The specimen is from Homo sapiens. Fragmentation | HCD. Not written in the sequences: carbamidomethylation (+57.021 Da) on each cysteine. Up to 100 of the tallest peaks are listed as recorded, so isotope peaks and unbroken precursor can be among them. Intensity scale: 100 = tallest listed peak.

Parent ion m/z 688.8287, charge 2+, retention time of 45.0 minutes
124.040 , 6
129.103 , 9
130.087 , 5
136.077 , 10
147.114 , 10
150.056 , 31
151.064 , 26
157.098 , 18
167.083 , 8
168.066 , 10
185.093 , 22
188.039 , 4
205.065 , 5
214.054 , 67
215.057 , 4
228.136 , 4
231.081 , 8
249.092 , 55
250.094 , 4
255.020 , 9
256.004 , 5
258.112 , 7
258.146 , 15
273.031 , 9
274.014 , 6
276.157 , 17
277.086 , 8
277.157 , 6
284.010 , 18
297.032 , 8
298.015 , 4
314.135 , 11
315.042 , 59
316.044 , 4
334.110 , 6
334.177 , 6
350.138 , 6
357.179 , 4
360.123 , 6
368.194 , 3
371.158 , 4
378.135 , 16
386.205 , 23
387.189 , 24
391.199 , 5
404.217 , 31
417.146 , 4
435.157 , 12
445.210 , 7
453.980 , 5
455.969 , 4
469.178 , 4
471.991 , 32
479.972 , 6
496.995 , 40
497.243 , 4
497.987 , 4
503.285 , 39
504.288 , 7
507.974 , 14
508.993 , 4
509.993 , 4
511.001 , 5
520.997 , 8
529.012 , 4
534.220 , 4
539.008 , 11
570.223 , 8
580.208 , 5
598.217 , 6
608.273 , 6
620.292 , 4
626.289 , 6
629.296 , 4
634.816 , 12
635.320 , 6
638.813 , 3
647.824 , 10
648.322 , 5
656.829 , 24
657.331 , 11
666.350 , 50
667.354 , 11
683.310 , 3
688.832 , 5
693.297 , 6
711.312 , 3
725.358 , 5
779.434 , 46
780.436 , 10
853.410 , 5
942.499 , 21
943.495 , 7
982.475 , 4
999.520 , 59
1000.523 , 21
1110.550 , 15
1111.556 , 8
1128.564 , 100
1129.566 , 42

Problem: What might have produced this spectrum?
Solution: TM(+15.99)EGYLYVQEK [0.99]

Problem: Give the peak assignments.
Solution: 1128.564 [y9]; 999.520 [y8]; 249.092 [b2]; 666.350 [y5]; 779.434 [y6]; 1129.566 [y9 isotope]; 503.285 [y4]; 404.217 [y3]; 387.189 [y3-NH3]; 656.829 [parent-CH4SO^2]; 386.205 [y3-H2O]; 185.093 [b2-CH4SO]; 1000.523 [y8 isotope]; 942.499 [y7]; 276.157 [y2]; 378.135 [b3]; 1110.550 [y9-H2O]; 258.146 [y2-H2O]; 435.157 [b4]; 657.331 [parent-CH4SO^2 isotope]; 314.135 [b3-CH4SO]; 667.354 [y5 isotope]; 147.114 [y1]; 136.077 [Y immonium]; 780.436 [y6 isotope]; 129.103 [y1-H2O]; 570.223 [a5]; 1111.556 [y9-H2O isotope]; 277.086 [internal M(+15.99)E]; 231.081 [b2-H2O]; 504.288 [internal LYVQ]; 943.495 [y7 isotope]; 258.112 [internal QE]; 598.217 [b5]; 360.123 [b3-H2O]; 350.138 [a3]; 334.177 [internal GYL]; 334.110 [internal M(+15.99)EG]; 693.297 [b6-H2O]; 277.157 [internal YL]; 391.199 [internal YVQ]; 580.208 [b5-H2O]; 130.087 [y1-NH3]; 688.832 [parent^2]; 629.296 [y10-H2O^2]; 228.136 [internal VQ]; 371.158 [b4-CH4SO]; 357.179 [internal VQE]; 497.243 [internal GYLY]; 417.146 [b4-H2O]; 250.094 [b2 isotope]; 534.220 [b5-CH4SO]; 683.310 [a6]; 711.312 [b6]

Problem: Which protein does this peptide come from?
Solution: Rho GTPase-activating protein 42 (ARHGAP42, A6NI28), residues 267 to 277 (other genes whose proteins hold it: 1).

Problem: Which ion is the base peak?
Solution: That's y9 at m/z 1128.564, in other words the last 9 residues (EGYLYVQEK), charge 1+.

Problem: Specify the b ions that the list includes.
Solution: b2, b3, b4, b5 and b6.

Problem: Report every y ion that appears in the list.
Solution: y1, y2, y3, y4, y5, y6, y7, y8 and y9.